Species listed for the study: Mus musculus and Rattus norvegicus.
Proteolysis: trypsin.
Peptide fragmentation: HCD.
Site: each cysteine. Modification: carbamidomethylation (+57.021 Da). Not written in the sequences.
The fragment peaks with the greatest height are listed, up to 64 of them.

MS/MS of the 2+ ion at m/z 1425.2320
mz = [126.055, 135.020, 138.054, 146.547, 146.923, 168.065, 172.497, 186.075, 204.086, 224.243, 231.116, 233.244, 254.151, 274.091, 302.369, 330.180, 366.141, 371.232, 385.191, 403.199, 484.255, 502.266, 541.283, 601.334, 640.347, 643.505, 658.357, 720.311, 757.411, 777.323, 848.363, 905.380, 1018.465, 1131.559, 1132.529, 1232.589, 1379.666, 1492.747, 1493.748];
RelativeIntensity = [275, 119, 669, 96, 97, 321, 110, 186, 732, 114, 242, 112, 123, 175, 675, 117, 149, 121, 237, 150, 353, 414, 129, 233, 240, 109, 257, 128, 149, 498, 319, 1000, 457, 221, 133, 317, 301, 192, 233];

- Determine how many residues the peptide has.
  It contains 28 residues.

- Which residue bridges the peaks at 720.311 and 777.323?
  The interval measures 57.012 and matches glycine (G), residue mass 57.021.

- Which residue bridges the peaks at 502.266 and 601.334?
  With a residue mass of 99.068, valine (V) matches the gap of 99.068.

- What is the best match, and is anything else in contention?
  MVVTAVGVNSQTGIIFTLLGAGGEEEEK (confidence 0.99)

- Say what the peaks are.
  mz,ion
720.311,y6
777.323,y7
848.363,y8
905.380,y9
1018.465,y10
1131.559,y11
1232.589,y12
1379.666,y13
1492.747,y14
231.116,b2
330.180,b3
502.266,b5
601.334,b6
658.357,b7
484.255,b5-H2O
640.347,b7-H2O
371.232,internal VVTA
1493.748,y14 13C